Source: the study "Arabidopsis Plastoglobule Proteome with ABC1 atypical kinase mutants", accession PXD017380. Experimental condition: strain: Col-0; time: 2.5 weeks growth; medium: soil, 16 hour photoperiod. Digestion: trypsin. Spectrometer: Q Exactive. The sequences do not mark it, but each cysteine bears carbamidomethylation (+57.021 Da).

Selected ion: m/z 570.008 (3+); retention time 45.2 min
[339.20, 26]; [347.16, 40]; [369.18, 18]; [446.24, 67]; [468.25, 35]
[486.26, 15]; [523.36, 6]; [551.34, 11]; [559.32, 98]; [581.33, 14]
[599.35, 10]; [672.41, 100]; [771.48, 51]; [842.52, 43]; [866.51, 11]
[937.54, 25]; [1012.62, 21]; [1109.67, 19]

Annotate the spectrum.
347.16 (y3) | 369.18 (b4-H2O) | 446.24 (y4) | 468.25 (b5-H2O) | 486.26 (b5) | 559.32 (y5) | 581.33 (b6-H2O) | 599.35 (b6) | 672.41 (y6) | 771.48 (y7) | 842.52 (y8) | 866.51 (b9) | 937.54 (b10) | 1012.62 (y10) | 1109.67 (y11)

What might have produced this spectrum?
ESIGVIPGLAVILVGDR, probability 99%

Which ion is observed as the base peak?
The ion y6 accounts for m/z 672.41: the last 6 residues (ILVGDR), charge 1+.